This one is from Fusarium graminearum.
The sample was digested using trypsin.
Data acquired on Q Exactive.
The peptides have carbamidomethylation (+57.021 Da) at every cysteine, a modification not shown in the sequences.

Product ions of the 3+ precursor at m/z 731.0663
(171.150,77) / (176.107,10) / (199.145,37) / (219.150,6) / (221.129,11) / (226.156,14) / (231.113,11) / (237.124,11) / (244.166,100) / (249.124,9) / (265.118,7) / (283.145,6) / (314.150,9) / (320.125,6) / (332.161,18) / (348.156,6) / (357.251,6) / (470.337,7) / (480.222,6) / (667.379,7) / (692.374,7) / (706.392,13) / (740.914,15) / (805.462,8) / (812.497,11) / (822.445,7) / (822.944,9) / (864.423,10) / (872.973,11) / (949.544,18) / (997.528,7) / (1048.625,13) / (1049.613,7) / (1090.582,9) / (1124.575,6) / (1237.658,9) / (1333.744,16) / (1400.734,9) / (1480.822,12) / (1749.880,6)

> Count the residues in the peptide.
Its length is 19 residues.

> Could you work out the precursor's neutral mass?
Take the m/z, subtract 1.00728, multiply what remains by 3, and you get 2190.177 Da.

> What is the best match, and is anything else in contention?
VVFTTYFGDIVHNLDLLPK
Confidence: 99%

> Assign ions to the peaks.
244.166: y2
171.150: a2
199.145: b2
949.544: y8
1333.744: y12
740.914: y13 2+
226.156: y2-H2O
1048.625: y9
1480.822: y13
221.129: internal FT-CO
237.124: internal TY-CO
812.497: y7
231.113: internal FT-H2O
872.973: y15 2+
249.124: internal FT
822.944: y14 2+ iso1
822.445: y14 2+
667.379: y12 2+
470.337: y4
265.118: internal TY
357.251: y3
480.222: internal HNLD
320.125: internal FGD

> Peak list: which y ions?
y2, y3, y4, y7, y8, y9, y12, y13, y14 and y15.

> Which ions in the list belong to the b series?
b2.

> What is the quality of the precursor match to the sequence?
Error +2.1 ppm vs. calculated m/z 731.0648.